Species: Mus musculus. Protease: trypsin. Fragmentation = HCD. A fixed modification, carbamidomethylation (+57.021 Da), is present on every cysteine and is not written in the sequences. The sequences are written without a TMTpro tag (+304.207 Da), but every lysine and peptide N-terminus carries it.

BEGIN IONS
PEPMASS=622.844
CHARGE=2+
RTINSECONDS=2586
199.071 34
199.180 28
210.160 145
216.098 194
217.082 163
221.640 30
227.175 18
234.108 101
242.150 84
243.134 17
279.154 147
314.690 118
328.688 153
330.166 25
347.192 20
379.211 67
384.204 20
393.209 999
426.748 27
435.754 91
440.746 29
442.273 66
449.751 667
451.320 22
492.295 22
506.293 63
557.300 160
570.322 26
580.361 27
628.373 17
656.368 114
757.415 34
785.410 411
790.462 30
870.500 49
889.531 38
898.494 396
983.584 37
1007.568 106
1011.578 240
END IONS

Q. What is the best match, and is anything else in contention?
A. HDVELLQS
P(correct): 99%

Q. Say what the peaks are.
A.
ion	m/z
int. LL-CO	199.180
y2-H2O	216.098
y2-NH3	217.082
int. LL	227.175
y2	234.108
int. LQ	242.150
int. EL	243.134
y3-NH3	330.166
y3	347.192
b4-H2O^2	384.204
b4^2	393.209
b5-H2O^2	440.746
b1	442.273
b5^2	449.751
b6^2	506.293
b2	557.300
b7^2	570.322
a3	628.373
b3	656.368
a4	757.415
b4	785.410
a5	870.500
b5	898.494
a6	983.584
b6	1011.578

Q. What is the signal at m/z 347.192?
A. What appears at m/z 347.192 is y3, namely the last 3 residues (LQS), charge 1+.